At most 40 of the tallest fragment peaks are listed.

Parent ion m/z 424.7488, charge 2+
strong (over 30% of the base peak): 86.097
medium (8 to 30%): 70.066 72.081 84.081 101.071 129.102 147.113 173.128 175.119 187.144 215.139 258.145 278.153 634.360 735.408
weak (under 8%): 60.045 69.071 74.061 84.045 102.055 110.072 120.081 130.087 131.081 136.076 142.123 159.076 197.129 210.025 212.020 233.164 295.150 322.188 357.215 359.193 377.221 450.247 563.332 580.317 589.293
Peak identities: y_1 147.113; y_2 278.153; y_3 377.221; y_6 634.360; y_7 735.408; b_2 215.139; y_1-H2O 129.102; y_1-NH3 130.087; b_2-H2O 197.129; a_2 187.144; int(SA-CO) 131.081; int(SA) 159.076; int(SAV) 258.145; int(SAVV) 357.215; int(TSAV) 359.193; imm. S 60.045; imm. V 72.081; imm. T 74.061; imm. K-NH3 84.081; imm. L/I 86.097
ID: ITSAVVMK
P(correct): 0.99
Mods: none | Monoisotopic mass: 847.4837 Da | Explained intensity: 68% | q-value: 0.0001 | Order taken from the database: S3-V5

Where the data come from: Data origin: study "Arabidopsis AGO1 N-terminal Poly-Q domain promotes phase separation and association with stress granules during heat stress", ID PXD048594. The specimen is from Arabidopsis thaliana. Sample conditions: material: seedlings, GFP immunoprecipitate. Proteins were proteolysed with trypsin. MS instrument: Q Exactive Plus.